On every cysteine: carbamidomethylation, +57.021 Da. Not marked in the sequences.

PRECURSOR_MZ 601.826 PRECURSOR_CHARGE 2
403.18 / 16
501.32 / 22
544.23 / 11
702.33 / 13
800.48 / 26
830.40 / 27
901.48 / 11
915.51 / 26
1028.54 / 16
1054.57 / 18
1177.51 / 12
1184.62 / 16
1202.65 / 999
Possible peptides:
1. MRDWLQVVR, 90%
Mods: none | Chemical formula: C53H87N17O13S | Calculated mass: 1201.6390 Da | Share of listed intensity explained: 96% | Backbone bonds with an ion: 5 of 8 | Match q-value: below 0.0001 | Protein's organism: Caulobacter vibrioides | Neutral mass: 1201.637 Da | Order taken from the database: M1-R2, W4-L5
Peak identities:
1202.65  prec+
830.40  b6+
915.51  y7+
800.48  y6+
501.32  y4+
1054.57  y8-NH3+
1028.54  b8+
403.18  b3+
702.33  b5+

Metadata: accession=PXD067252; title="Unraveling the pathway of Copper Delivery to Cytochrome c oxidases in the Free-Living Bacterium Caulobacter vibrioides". Sample species: Caulobacter vibrioides NA1000. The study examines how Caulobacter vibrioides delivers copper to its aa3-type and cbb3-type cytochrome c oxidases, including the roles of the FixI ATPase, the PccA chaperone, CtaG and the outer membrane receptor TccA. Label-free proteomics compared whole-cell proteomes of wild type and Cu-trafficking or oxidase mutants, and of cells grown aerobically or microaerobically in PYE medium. Washed cell pellets lysed by pressure disruption with 0.01% SDS; FASP with DTT/iodoacetamide and overnight trypsin digestion; nanoElute C18 25 cm nano-LC coupled to timsTOF Pro, DDA-PASEF, Mascot search. Conditions of this sample: strain: NA1000; material: whole cells. The enzyme used for digestion was trypsin. Note that the instrument was timsTOF Pro.